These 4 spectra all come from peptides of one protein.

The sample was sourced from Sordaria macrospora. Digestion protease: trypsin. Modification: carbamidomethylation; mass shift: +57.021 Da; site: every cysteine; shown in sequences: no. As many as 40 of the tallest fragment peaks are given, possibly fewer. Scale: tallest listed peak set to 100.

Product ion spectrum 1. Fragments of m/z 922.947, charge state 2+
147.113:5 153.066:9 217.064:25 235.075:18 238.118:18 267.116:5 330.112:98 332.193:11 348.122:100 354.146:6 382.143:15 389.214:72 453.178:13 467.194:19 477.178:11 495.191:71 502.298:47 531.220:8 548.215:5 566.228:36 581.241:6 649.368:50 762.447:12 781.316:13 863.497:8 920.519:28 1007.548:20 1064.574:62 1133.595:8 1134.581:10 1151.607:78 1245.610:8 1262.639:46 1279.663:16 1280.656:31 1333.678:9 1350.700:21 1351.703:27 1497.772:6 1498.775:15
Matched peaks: y1+ 147.11, internal-SM[+15.9949]-H2O 217.06, internal-SM[+15.9949] 235.08, b3-H2O+ 330.11, y3+ 332.19, b3+ 348.12, internal-SM[+15.9949]F 382.14, y4+ 389.21, internal-SM[+15.9949]FA 453.18, a4+ 467.19, b4-H2O+ 477.18, b4+ 495.19, y5+ 502.30, b5-H2O+ 548.22, b5+ 566.23, y6+ 649.37, y7+ 762.45, b7+ 781.32, y8+ 863.50, y9+ 920.52, y10+ 1007.55, y11+ 1064.57, y12-H2O+ 1133.60, y12-NH3+ 1134.58, y12+ 1151.61, y13-NH3+ 1262.64, y13+ 1279.66, y14-NH3+ 1333.68, y14+ 1350.70, y14+ isotope 1351.70, y15+ 1497.77
Leading candidate: [+42.0106]-ASM[+15.9949]FAQSGSGTLFLGGQK, 99%

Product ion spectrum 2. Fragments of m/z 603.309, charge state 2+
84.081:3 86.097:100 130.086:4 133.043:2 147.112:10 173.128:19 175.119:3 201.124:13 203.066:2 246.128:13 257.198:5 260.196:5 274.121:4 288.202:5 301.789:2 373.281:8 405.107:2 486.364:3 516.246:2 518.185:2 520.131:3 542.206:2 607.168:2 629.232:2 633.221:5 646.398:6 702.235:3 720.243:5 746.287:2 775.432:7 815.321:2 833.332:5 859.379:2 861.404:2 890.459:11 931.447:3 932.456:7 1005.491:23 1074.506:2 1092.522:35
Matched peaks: imm K-NH3 84.08, imm L/I 86.10, y1-NH3+ 130.09, imm C(cam) 133.04, y1+ 147.11, a2+ 173.13, b2+ 201.12, internal-SD 203.07, internal-CI-CO 246.13, y2+ 260.20, internal-CI 274.12, y3+ 373.28, internal-DEC 405.11, y4+ 486.36, internal-ECIL 516.25, internal-DDEC 520.13, b5-H2O+ 542.21, y5+ 646.40, b6-H2O+ 702.24, b6+ 720.24, y6+ 775.43, b7-H2O+ 815.32, b7+ 833.33, y7+ 890.46, y8+ 1005.49, y9-H2O+ 1074.51, y9+ 1092.52
Leading candidate: ISDDECILIK, 99%

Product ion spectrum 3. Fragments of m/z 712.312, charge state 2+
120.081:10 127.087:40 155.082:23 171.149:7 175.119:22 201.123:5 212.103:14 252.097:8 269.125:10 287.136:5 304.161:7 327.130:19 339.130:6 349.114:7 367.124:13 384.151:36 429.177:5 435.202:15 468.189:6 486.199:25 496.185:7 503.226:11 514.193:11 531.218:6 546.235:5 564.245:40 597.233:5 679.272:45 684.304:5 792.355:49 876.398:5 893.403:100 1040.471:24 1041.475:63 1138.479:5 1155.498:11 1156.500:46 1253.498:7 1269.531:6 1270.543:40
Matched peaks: imm F 120.08, a2+ 127.09, b2+ 155.08, y1+ 175.12, internal-PN 212.10, b3-NH3+ 252.10, b3+ 269.13, y2-NH3+ 287.14, y2+ 304.16, internal-PND 327.13, b4-NH3+ 367.12, b4+ 384.15, y3+ 435.20, a5+ 503.23, b5-NH3+ 514.19, b5+ 531.22, y4-H2O+ 546.24, y4+ 564.25, y5+ 679.27, y6+ 792.36, y7+ 893.40, y8+ 1040.47, y9-NH3+ 1138.48, y9+ 1155.50, y10+ 1269.53
Leading candidate: GPNDFTLDEMER, 99%

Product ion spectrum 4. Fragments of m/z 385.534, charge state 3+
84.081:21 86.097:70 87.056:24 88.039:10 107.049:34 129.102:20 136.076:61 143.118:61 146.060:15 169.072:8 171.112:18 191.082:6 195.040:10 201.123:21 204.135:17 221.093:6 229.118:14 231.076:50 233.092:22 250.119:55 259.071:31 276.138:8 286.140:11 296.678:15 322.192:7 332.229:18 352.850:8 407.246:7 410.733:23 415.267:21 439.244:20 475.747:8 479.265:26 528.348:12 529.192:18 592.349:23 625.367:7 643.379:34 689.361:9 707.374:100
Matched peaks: imm K-NH3 84.08, imm L/I 86.10, a1+ 87.06, imm D 88.04, y1-H2O+ 129.10, imm Y 136.08, internal-GL-CO 143.12, internal-GL 171.11, internal-LD-CO 201.12, y2+ 204.14, internal-YG 221.09, internal-LD 229.12, a2+ 250.12, internal-M[+15.9949]K 276.14, internal-GLD 286.14, y5++ 296.68, y3+ 332.23, y8-CH4SO++ 407.25, y7++ 410.73, y4-CH4SO+ 415.27, y8++ 439.24, y4+ 479.27, y5-CH4SO+ 528.35, y5+ 592.35, y6-CH4SO+ 643.38, y6-H2O+ 689.36, y6+ 707.37
Leading candidate: NYGLDLM[+15.9949]KGK, 99%

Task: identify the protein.
T-complex protein 1 subunit alpha (SMACR_01159, A0A8S8ZE46).

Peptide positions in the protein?
ASMFAQSGSGTLFLGGQK (2-19), ISDDECILIK (356-365), GPNDFTLDEMER (379-390), NYGLDLMKGK (497-506).

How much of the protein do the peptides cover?
The peptides include 50 of the 558 residues of the protein (9%).